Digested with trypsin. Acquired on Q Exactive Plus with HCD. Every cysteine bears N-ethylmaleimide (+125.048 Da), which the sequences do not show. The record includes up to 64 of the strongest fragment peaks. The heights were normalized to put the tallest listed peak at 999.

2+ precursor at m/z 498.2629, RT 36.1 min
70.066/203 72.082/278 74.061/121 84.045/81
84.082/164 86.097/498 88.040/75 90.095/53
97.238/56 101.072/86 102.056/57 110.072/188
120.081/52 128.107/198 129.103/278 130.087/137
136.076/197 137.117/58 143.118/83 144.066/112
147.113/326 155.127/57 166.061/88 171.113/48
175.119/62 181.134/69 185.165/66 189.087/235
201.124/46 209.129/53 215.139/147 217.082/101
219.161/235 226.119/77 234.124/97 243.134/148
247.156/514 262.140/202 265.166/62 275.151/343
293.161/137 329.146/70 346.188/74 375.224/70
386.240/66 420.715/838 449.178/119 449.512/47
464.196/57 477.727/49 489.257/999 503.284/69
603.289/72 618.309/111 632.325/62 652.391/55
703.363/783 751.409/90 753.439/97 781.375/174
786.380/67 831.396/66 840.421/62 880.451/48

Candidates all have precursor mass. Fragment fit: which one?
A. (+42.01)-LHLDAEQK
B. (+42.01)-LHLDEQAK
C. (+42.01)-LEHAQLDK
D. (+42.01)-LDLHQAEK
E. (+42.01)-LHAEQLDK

The answer is (+42.01)-LHAEQLDK, option E.

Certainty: 0.85
Peak assignments: 84.045 (Imm-E-H2O), 84.082 (Imm-K-NH3), 86.097 (Imm-L/I), 88.040 (Imm-D), 101.072 (Imm-Q), 102.056 (Imm-E), 110.072 (Imm-H), 128.107 (a1), 129.103 (y1-H2O), 130.087 (y1-NH3), 147.113 (y1), 262.140 (y2), 265.166 (a2), 275.151 (b2-H2O), 293.161 (b2), 329.146 (internal-AEQ), 346.188 (b3-H2O), 375.224 (y3), 420.715 (y7^2+), 489.257 (precursor-H2O^2+), 503.284 (y4), 603.289 (b5-H2O), 632.325 (y5), 703.363 (y6), 831.396 (b7-H2O), 840.421 (y7)